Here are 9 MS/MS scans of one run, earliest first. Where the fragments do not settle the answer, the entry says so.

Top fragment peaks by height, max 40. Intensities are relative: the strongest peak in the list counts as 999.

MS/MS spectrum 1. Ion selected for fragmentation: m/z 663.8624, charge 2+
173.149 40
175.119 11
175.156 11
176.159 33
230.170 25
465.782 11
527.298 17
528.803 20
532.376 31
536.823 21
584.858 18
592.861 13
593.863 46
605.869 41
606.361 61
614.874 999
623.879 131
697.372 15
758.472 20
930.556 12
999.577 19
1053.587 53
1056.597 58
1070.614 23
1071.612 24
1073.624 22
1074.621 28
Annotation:
175.119 → y1
532.376 → y2
758.472 → y4
930.556 → y6
465.782 → y6++
697.372 → b5-H3PO4
614.874 → prec-H3PO4++
230.170 → cleaved tag
Candidates, best first:
1. [+229.1629]-S[+79.9663]TAPEK[+229.1629]R | 0.99

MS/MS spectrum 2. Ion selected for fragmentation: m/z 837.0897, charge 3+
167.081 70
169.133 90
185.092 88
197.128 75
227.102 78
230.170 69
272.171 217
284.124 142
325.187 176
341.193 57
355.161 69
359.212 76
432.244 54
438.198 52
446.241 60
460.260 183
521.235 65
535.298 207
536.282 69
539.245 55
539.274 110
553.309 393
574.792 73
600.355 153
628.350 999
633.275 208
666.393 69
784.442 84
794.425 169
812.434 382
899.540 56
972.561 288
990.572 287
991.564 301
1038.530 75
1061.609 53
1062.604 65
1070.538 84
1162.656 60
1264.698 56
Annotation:
272.171 → y2
553.309 → y5
666.393 → y6
990.572 → y9
1061.609 → y10
1162.656 → y11
359.212 → b1
460.260 → b2
628.350 → b4
341.193 → y3-H2O
535.298 → y5-H2O
536.282 → y5-NH3
325.187 → y6-NH3++
972.561 → y9-H2O
794.425 → b6-H3PO4
600.355 → a4
167.081 → PS-H2O internal
169.133 → PV-CO internal
185.092 → PS internal
197.128 → PV internal
227.102 → PE internal
284.124 → PEG internal
355.161 → PEGA internal
230.170 → cleaved tag
1062.604 → y10 iso1
Candidates, best first:
1. [+229.1629]-ETPAPS[+79.9663]PEGATTAPVQIPPSPR | 0.65
2. [+229.1629]-ETPAPSPEGAT[+79.9663]TAPVQIPPSPR | 0.20

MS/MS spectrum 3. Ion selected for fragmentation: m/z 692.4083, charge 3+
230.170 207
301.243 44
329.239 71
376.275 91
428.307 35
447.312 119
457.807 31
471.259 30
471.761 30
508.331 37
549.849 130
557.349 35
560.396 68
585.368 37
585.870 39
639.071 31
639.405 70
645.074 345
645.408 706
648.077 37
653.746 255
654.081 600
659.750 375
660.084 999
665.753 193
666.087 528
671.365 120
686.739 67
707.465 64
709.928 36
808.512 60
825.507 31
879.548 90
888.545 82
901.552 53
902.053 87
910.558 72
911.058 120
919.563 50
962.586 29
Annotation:
376.275 → y1
447.312 → y2
560.396 → y3
707.465 → y4
808.512 → y5
879.548 → y6
329.239 → b1
428.307 → b2
557.349 → b3
457.807 → b4++
508.331 → b5++
962.586 → y7-H3PO4
549.849 → b6-H3PO4++
585.368 → b7-H3PO4++
301.243 → a1
659.750 → prec-H3PO4+++
686.739 → prec-NH3+++
230.170 → cleaved tag
585.870 → b7-H3PO4++ iso1
Candidates, best first:
1. [+229.1629]-VVEK[+229.1629]TT[+79.9663]ATFIAK[+229.1629] | 0.90
2. [+229.1629]-VVEK[+229.1629]T[+79.9663]TATFIAK[+229.1629] | 0.05

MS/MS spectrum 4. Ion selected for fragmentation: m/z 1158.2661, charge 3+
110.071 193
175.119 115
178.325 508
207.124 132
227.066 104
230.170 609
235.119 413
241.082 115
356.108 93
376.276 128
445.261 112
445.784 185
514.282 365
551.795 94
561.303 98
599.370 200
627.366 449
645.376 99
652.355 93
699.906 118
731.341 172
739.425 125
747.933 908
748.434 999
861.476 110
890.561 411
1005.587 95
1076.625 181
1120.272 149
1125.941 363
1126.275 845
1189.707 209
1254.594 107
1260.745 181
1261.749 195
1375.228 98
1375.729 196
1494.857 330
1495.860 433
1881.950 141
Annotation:
175.119 → y1
890.561 → y6
445.784 → y6++
1005.587 → y7
1076.625 → y8
1189.707 → y9
1260.745 → y10
1494.857 → y12
747.933 → y12++
445.261 → b2
739.425 → y12-NH3++
514.282 → b3-H3PO4
627.366 → b4-H3PO4
861.476 → b6-H3PO4
110.071 → imm H
230.170 → cleaved tag
748.434 → y12++ iso1
1261.749 → y10 iso1
1495.860 → y12 iso1
Candidates, best first:
1. [+229.1629]-SQS[+79.9663]LPHSATVTLSGTSDPHALADSALSK[+229.1629]R | 0.60
2. [+229.1629]-SQSLPHS[+79.9663]ATVTLSGTSDPHALADSALSK[+229.1629]R | 0.20

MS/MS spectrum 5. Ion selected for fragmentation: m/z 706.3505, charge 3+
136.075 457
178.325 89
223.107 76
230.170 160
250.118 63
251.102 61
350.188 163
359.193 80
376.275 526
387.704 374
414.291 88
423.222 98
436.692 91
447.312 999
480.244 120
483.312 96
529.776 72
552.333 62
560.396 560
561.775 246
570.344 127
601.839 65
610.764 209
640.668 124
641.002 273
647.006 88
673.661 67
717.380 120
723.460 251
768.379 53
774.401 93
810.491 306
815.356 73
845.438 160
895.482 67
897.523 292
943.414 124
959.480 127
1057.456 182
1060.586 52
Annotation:
376.275 → y1
447.312 → y2
560.396 → y3
723.460 → y4
810.491 → y5
897.523 → y6
1060.586 → y7
414.291 → b2
815.356 → b5
943.414 → b7
1057.456 → b8
483.312 → b3-H3PO4
570.344 → b4-H3PO4
717.380 → b5-H3PO4
774.401 → b6-H3PO4
845.438 → b7-H3PO4
959.480 → b8-H3PO4
223.107 → YS-CO internal
251.102 → YS internal
136.075 → imm Y
230.170 → cleaved tag
Candidates, best first:
1. [+229.1629]-ALS[+79.9663]SM[+15.9949]GANYSSYLAK[+229.1629] | 0.85
2. [+229.1629]-ALSS[+79.9663]M[+15.9949]GANYSSYLAK[+229.1629] | 0.15

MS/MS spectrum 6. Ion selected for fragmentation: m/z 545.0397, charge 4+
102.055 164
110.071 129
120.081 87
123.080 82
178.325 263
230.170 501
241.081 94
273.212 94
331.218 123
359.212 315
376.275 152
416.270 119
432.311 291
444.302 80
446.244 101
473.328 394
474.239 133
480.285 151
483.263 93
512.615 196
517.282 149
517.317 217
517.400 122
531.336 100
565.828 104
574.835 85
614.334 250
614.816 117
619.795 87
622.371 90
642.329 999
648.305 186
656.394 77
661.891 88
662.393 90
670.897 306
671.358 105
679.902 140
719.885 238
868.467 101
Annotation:
376.275 → y1
473.328 → y2
614.816 → y8++
671.358 → y9++
719.885 → y10++
512.615 → y11+++
359.212 → b1
642.329 → b4
565.828 → y8-H3PO4++
622.371 → y9-H3PO4++
670.897 → y10-H3PO4++
331.218 → a1
614.334 → a4
102.055 → imm E
120.081 → imm F
230.170 → cleaved tag
Candidates, best first:
1. [+229.1629]-EPGEPPLFSRPST[+79.9663]PK[+229.1629] | 0.60
2. [+229.1629]-EPGEPPLFSRPS[+79.9663]TPK[+229.1629] | 0.20
3. [+229.1629]-EPGEPPLFS[+79.9663]RPSTPK[+229.1629] | 0.20

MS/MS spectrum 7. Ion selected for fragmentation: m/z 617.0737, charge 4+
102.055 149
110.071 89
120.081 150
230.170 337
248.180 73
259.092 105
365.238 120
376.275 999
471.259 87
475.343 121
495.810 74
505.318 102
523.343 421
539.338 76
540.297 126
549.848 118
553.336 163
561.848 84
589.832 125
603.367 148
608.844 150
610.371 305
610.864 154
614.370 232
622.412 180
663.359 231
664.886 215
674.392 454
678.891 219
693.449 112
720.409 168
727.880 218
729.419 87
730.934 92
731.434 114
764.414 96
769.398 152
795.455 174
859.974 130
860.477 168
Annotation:
376.275 → y1
523.343 → y2
610.371 → y3
663.359 → b7++
727.880 → b8++
764.414 → y5-NH3
540.297 → b5-H2O++
549.848 → b6-H3PO4++
589.832 → b6-H2O++
614.370 → b7-H3PO4++
678.891 → b8-H3PO4++
729.419 → b9-H3PO4++
769.398 → b9-H2O++
259.092 → EE internal
102.055 → imm E
120.081 → imm F
230.170 → cleaved tag
Candidates, best first:
1. [+229.1629]-K[+229.1629]LSET[+79.9663]VEETEGNSFK[+229.1629] | 0.50
2. [+229.1629]-K[+229.1629]LS[+79.9663]ETVEETEGNSFK[+229.1629] | 0.50

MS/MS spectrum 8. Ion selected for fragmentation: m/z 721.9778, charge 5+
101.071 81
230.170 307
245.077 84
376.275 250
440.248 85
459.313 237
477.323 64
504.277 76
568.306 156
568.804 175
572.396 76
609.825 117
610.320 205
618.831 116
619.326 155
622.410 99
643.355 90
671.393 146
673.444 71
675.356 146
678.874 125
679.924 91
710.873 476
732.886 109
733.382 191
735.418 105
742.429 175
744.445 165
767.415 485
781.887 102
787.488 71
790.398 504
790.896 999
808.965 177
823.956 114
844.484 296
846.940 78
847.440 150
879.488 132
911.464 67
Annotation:
376.275 → y1
671.393 → b4
742.429 → b5
879.488 → b6
440.248 → b6++
504.277 → b7++
568.306 → b8++
618.831 → b9++
732.886 → b11++
790.398 → b12++
846.940 → b13++
459.313 → y2-H3PO4
572.396 → y3-H3PO4
673.444 → y4-H3PO4
787.488 → y5-H3PO4
622.410 → y7-H3PO4++
679.924 → y8-H3PO4++
744.445 → y9-H3PO4++
808.965 → y10-H3PO4++
844.484 → y11-H3PO4++
609.825 → b9-H2O++
610.320 → b9-NH3++
781.887 → b12-NH3++
245.077 → ED internal
101.071 → imm Q
230.170 → cleaved tag
568.804 → b8++ iso1
619.326 → b9++ iso1
733.382 → b11++ iso1
847.440 → b13++ iso1
Candidates, best first:
1. [+229.1629]-ALQEAHQQTLDDLQAEEDK[+229.1629]VNTLT[+79.9663]K[+229.1629] | 0.80
2. [+229.1629]-ALQEAHQQTLDDLQAEEDK[+229.1629]VNT[+79.9663]LTK[+229.1629] | 0.20

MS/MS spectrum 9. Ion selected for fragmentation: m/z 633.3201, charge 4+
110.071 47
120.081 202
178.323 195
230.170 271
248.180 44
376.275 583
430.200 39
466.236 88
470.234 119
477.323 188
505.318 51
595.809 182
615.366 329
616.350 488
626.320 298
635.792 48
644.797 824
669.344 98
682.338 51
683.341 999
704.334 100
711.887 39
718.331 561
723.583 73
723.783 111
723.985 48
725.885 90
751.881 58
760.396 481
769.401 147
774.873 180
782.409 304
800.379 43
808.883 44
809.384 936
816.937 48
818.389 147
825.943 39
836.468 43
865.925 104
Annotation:
376.275 → y1
477.323 → y2
626.320 → y3
683.341 → y4
782.409 → y5
470.234 → b5++
644.797 → b8++
430.200 → b8+++
718.331 → b9++
774.873 → b10++
818.389 → b11++
595.809 → b8-H3PO4++
635.792 → b8-H2O++
669.344 → b9-H3PO4++
725.885 → b10-H3PO4++
769.401 → b11-H3PO4++
809.384 → b11-H2O++
825.943 → b12-H3PO4++
865.925 → b12-H2O++
120.081 → imm F
230.170 → cleaved tag
Candidates, best first:
1. [+229.1629]-RRTT[+79.9663]DFSDFLSIVGC[+45.9877]TK[+229.1629] | 0.45
2. [+229.1629]-RRT[+79.9663]TDFSDFLSIVGC[+45.9877]TK[+229.1629] | 0.30
3. [+229.1629]-RRTTDFS[+79.9663]DFLSIVGC[+45.9877]TK[+229.1629] | 0.25

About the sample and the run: The sample was sourced from Mus musculus. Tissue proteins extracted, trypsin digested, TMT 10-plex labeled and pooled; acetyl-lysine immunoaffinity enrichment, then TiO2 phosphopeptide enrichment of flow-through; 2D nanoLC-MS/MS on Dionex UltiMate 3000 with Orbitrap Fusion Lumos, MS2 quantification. Sample conditions: strain: C57BL/6J; material: quadriceps muscle; extract: TiO2 phosphopeptide enrichment (acetyl-lysine flow-through); sex: female; mixed groups: young, aged, aged + Corylin, pooled reference. Protein cleavage by trypsin. MS instrument: Orbitrap Fusion Lumos.